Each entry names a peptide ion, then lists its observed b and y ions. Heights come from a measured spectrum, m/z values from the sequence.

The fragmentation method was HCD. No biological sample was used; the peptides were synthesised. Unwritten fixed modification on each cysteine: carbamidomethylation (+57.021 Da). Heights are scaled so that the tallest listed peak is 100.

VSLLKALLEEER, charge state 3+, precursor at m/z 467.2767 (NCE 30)
{175.119, 15.0} = y1
{187.108, 27.0} = b2
{300.192, 2.0} = b3
{304.162, 22.0} = y2
{338.169, 1.0} = y5^2+
{433.204, 21.0} = y3
{494.277, 53.0} = y8^2+
{550.819, 28.0} = y9^2+
{562.247, 54.0} = y4
{607.361, 28.0} = y10^2+
{612.408, 9.0} = b6
{650.877, 100.0} = y11^2+
{675.331, 40.0} = y5
{725.492, 10.0} = b7
{788.415, 42.0} = y6
{838.576, 1.0} = b8
{859.452, 93.0} = y7
{987.547, 34.0} = y8
{1100.631, 9.0} = y9

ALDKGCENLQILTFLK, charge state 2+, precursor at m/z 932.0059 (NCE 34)
{147.113, 80.0} = y1
{185.128, 42.0} = b2
{260.197, 91.0} = y2
{300.155, 26.0} = b3
{407.265, 74.0} = y3
{428.250, 11.0} = b4
{444.698, 12.0} = b8^2+
{485.272, 22.0} = b5
{501.240, 21.0} = b9^2+
{508.313, 100.0} = y4
{565.269, 38.0} = b10^2+
{621.397, 73.0} = y5
{621.811, 25.0} = b11^2+
{645.302, 21.0} = b6
{678.353, 2.0} = b12^2+
{728.877, 3.0} = b13^2+
{734.481, 36.0} = y6
{774.345, 19.0} = b7
{782.432, 28.0} = y13^2+
{839.945, 15.0} = y14^2+
{862.540, 26.0} = y7
{888.388, 27.0} = b8
{896.487, 5.0} = y15^2+
{975.624, 15.0} = y8
{1001.472, 31.0} = b9
{1089.667, 21.0} = y9
{1129.531, 46.0} = b10
{1218.709, 13.0} = y10
{1242.615, 22.0} = b11
{1355.699, 6.0} = b12
{1378.740, 16.0} = y11
{1435.761, 46.0} = y12
{1456.746, 4.0} = b13
{1563.856, 4.0} = y13
{1678.883, 6.0} = y14

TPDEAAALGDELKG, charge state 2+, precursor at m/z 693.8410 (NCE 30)
{199.108, 31.0} = b2
{204.134, 77.0} = y2
{314.135, 42.0} = b3
{317.218, 29.0} = y3
{443.177, 48.0} = b4
{446.261, 18.0} = y4
{514.214, 40.0} = b5
{561.288, 10.0} = y5
{585.251, 32.0} = b6
{618.309, 69.0} = y6
{643.317, 100.0} = y13^2+
{656.289, 32.0} = b7
{731.393, 45.0} = y7
{769.373, 22.0} = b8
{802.430, 73.0} = y8
{873.468, 87.0} = y9
{941.421, 15.0} = b10
{944.505, 67.0} = y10
{1070.464, 23.0} = b11
{1073.547, 31.0} = y11
{1183.548, 15.0} = b12
{1188.574, 48.0} = y12
{1285.627, 5.0} = y13

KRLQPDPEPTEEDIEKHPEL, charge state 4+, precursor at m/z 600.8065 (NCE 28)
{132.102, 3.0} = y1
{261.145, 1.0} = y2
{263.677, 3.0} = b4^2+
{285.203, 1.0} = b2
{312.203, 4.0} = b5^2+
{358.197, 32.0} = y3
{369.716, 100.0} = b6^2+
{418.243, 4.0} = b7^2+
{433.243, 6.0} = y7^2+
{479.568, 12.0} = y12^3+
{482.764, 32.0} = b8^2+
{490.756, 3.0} = y8^2+
{495.256, 5.0} = y4
{526.346, 16.0} = b4
{554.933, 22.0} = y14^3+
{555.277, 21.0} = y9^2+
{581.814, 3.0} = b10^2+
{619.799, 2.0} = y10^2+
{623.351, 4.0} = y5
{625.627, 2.0} = y16^3+
{646.336, 7.0} = b11^2+
{670.322, 4.0} = y11^2+
{681.676, 4.0} = b17^3+
{710.857, 5.0} = b12^2+
{718.849, 72.0} = y12^2+
{738.426, 33.0} = b6
{752.394, 7.0} = y6
{757.041, 2.0} = b19^3+
{758.041, 1.0} = y19^3+
{768.370, 11.0} = b13^2+
{783.370, 3.0} = y13^2+
{824.912, 1.0} = b14^2+
{831.896, 46.0} = y14^2+
{865.478, 3.0} = y7
{889.434, 3.0} = b15^2+
{937.936, 2.0} = y16^2+
{953.481, 2.0} = b16^2+
{964.521, 8.0} = b8
{980.505, 3.0} = y8
{1109.547, 1.0} = y9

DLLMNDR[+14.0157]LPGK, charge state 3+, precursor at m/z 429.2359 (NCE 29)
{147.113, 13.0} = y1
{204.134, 5.0} = y2
{229.118, 27.0} = b2
{292.698, 1.0} = y5^2+
{301.187, 23.0} = y3
{342.202, 2.0} = b3
{407.233, 19.0} = y7^2+
{414.271, 1.0} = y4
{472.753, 77.0} = y8^2+
{529.295, 100.0} = y9^2+
{584.388, 8.0} = y5
{585.837, 3.0} = y10^2+
{699.415, 8.0} = y6
{813.458, 41.0} = y7
{944.498, 11.0} = y8

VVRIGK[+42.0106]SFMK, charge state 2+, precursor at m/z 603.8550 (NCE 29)
{147.113, 94.0} = y1
{199.144, 7.0} = b2
{278.153, 57.0} = y2
{348.232, 10.0} = b6^2+
{355.245, 23.0} = b3
{391.748, 17.0} = b7^2+
{425.222, 22.0} = y3
{465.282, 6.0} = b8^2+
{512.254, 7.0} = y4
{695.456, 41.0} = b6
{739.381, 21.0} = y6
{782.488, 46.0} = b7
{852.465, 27.0} = y7
{929.557, 100.0} = b8
{1008.566, 8.0} = y8
{1060.597, 84.0} = b9

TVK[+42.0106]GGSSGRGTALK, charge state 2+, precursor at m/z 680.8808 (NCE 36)
{147.113, 18.0} = y1
{201.123, 13.0} = b2
{260.197, 8.0} = y2
{331.234, 3.0} = y3
{371.229, 12.0} = b3
{489.303, 3.0} = y5
{495.770, 4.0} = y11^2+
{572.304, 4.0} = b6
{580.823, 75.0} = y12^2+
{630.357, 8.0} = y13^2+
{702.426, 5.0} = y7
{789.458, 9.0} = y8
{876.490, 8.0} = y9
{933.511, 23.0} = y10
{990.533, 100.0} = y11
{1030.528, 3.0} = b11
{1101.565, 7.0} = b12
{1160.638, 57.0} = y12
{1214.649, 7.0} = b13

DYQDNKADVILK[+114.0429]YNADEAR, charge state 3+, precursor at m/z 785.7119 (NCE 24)
{175.119, 6.0} = y1
{246.156, 11.0} = y2
{279.098, 5.0} = b2
{375.199, 13.0} = y3
{407.156, 3.0} = b3
{475.696, 3.0} = b8^2+
{490.226, 13.0} = y4
{525.230, 8.0} = b9^2+
{540.757, 30.0} = y8^2+
{561.263, 18.0} = y5
{581.772, 6.0} = b10^2+
{597.299, 37.0} = y9^2+
{636.226, 4.0} = b5
{638.314, 5.0} = b11^2+
{653.841, 9.0} = y10^2+
{675.306, 55.0} = y6
{703.375, 6.0} = y11^2+
{759.383, 15.0} = b12^2+
{835.358, 6.0} = b7
{838.369, 100.0} = y7
{933.455, 3.0} = b15^2+
{950.385, 16.0} = b8
{974.990, 12.0} = y16^2+
{1039.019, 5.0} = y17^2+
{1049.453, 45.0} = b9
{1080.507, 35.0} = y8
{1162.537, 36.0} = b10
{1193.591, 22.0} = y9
{1275.622, 23.0} = b11

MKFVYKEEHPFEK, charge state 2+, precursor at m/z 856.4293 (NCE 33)
{147.113, 8.0} = y1
{260.143, 47.0} = b2
{276.155, 21.0} = y2
{407.211, 58.0} = b3
{423.224, 17.0} = y3
{506.280, 20.0} = b4
{520.277, 100.0} = y4
{522.261, 6.0} = y8^2+
{596.795, 4.0} = b9^2+
{603.793, 8.0} = y9^2+
{645.321, 3.0} = b10^2+
{653.327, 6.0} = y10^2+
{657.336, 18.0} = y5
{669.343, 8.0} = b5
{718.855, 5.0} = b11^2+
{726.862, 25.0} = y11^2+
{783.376, 10.0} = b12^2+
{786.378, 26.0} = y6
{790.909, 10.0} = y12^2+
{797.438, 5.0} = b6
{915.421, 27.0} = y7
{926.480, 4.0} = b7
{1043.516, 29.0} = y8
{1192.582, 25.0} = b9
{1206.579, 49.0} = y9
{1289.635, 2.0} = b10
{1305.647, 25.0} = y10
{1436.703, 2.0} = b11
{1452.716, 20.0} = y11
{1580.811, 3.0} = y12

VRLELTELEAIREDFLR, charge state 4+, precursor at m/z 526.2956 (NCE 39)
{175.119, 45.0} = y1
{256.177, 12.0} = b2
{435.271, 47.0} = y3
{474.767, 14.0} = y7^2+
{498.303, 100.0} = b4
{510.285, 81.0} = y8^2+
{550.298, 6.0} = y4
{574.807, 86.0} = y9^2+
{611.388, 40.0} = b5
{631.349, 86.0} = y10^2+
{679.341, 14.0} = y5
{695.870, 46.0} = y11^2+
{712.435, 14.0} = b6
{746.394, 25.0} = y12^2+
{841.478, 43.0} = b7